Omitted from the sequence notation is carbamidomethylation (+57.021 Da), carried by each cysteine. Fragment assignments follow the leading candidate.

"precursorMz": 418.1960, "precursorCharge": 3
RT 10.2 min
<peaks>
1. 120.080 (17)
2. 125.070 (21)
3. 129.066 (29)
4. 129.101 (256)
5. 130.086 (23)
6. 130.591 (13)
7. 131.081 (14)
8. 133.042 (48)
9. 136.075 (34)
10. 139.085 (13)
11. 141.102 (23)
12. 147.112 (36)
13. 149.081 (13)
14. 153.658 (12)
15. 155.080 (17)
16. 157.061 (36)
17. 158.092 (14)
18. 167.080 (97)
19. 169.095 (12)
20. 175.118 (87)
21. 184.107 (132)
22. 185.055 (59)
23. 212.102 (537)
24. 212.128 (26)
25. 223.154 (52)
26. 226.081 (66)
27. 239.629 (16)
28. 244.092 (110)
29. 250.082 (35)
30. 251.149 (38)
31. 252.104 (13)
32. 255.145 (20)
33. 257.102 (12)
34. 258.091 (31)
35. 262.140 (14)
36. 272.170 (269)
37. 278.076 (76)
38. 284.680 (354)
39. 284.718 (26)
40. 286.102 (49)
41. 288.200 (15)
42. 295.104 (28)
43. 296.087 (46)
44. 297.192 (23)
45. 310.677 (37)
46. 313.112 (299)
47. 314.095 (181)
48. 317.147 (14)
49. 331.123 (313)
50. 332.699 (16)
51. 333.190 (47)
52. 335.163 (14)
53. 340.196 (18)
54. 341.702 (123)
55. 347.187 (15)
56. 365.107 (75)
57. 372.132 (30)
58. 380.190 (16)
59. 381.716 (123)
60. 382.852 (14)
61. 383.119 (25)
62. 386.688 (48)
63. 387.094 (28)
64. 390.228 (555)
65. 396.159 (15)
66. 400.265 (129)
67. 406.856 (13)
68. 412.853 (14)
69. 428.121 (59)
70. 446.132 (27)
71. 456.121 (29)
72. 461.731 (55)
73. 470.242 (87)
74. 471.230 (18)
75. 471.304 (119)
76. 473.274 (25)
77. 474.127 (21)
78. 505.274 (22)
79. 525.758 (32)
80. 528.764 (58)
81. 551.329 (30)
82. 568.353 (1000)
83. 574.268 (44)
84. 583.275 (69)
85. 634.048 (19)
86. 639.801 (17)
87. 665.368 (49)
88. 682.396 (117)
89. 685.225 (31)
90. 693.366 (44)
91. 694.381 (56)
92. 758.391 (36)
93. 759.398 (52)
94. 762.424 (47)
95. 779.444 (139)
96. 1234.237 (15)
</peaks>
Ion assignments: y1 = 175.118, y2 = 272.170, y3 = 400.265, y4 = 471.304, y5 = 568.353, y5 2+ = 284.680, y6 = 682.396, y6 2+ = 341.702, y7 = 779.444, y7 2+ = 390.228, y8 2+ = 470.242, y10 2+ = 583.275, b2 = 185.055, b3 = 314.095, b4 = 474.127, b6 = 685.225, y1-NH3 = 158.092, y2-NH3 = 255.145, y5-NH3 = 551.329, y6-NH3 = 665.368, y6-NH3 2+ = 333.190, y7-NH3 = 762.424, y7-NH3 2+ = 381.716, y8-NH3 2+ = 461.731, y9-H2O 2+ = 525.758, y10-H2O 2+ = 574.268, b3-H2O = 296.087, b4-H2O = 456.121, a2 = 157.061, a3 = 286.102, a4 = 446.132, PA-CO internal = 141.102, PA internal = 169.095, PN-CO internal = 184.107, PN internal = 212.102, CP internal = 258.091, PAK internal = 297.192, CPN internal = 372.132, PNPA internal = 380.190, N(-nh3)EC internal = 387.094, imm(C(cam)) = 133.042
Peptide candidates:
* SN(-nh3)ECPNPAKPR: leaning
Neutral mass: 1251.566 Da

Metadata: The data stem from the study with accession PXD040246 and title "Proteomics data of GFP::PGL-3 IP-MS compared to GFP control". The sample under study is from Caenorhabditis elegans. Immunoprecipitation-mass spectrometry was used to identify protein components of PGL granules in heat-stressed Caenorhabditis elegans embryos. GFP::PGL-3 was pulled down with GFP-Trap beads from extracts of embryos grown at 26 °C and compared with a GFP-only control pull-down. The sample: material: embryos; treatment: heat stress (26 °C); extract: GFP-Trap immunoprecipitation. Cleaved with trypsin. Acquired on Orbitrap Exploris 480 with HCD.